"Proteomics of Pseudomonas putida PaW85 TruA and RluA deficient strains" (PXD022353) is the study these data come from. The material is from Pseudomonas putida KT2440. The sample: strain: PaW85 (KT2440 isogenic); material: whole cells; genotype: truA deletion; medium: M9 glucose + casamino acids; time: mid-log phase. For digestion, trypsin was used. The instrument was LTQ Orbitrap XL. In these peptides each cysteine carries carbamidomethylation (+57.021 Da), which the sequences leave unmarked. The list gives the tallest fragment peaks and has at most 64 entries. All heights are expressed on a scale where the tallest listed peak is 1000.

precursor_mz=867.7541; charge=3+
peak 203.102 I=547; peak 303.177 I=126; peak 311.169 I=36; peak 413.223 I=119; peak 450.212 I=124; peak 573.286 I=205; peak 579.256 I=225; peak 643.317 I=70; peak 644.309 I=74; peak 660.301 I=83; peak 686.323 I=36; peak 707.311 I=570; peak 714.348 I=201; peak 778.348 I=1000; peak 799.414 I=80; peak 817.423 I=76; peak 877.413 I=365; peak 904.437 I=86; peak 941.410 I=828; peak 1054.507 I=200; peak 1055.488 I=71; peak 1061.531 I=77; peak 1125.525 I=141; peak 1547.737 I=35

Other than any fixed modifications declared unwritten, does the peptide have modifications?
Yes, the peptide is modified: oxidation on M21.

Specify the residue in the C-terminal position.
R, arginine.

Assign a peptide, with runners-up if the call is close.
GSFPALMLSPVNFDALYAQEM[Oxidation]QR (confidence 90%)

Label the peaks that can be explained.
303.177 y2, 450.212 y3, 579.256 y4, 707.311 y5, 778.348 y6, 941.410 y7, 1054.507 y8, 1125.525 y9, 817.423 b8, 1547.737 b15, 643.317 y5-CH4SO, 714.348 y6-CH4SO, 877.413 y7-CH4SO, 1061.531 y9-CH4SO, 686.323 b7-H2O, 799.414 b8-H2O, 311.169 internal PVN, 413.223 internal PALM

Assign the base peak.
Ion y6 is the peak at m/z 778.348: the last 6 residues (AQEMQR), charge 1+.

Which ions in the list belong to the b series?
b8 and b15.

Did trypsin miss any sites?
Missed cleavages: none.

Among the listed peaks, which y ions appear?
y2, y3, y4, y5, y6, y7, y8 and y9.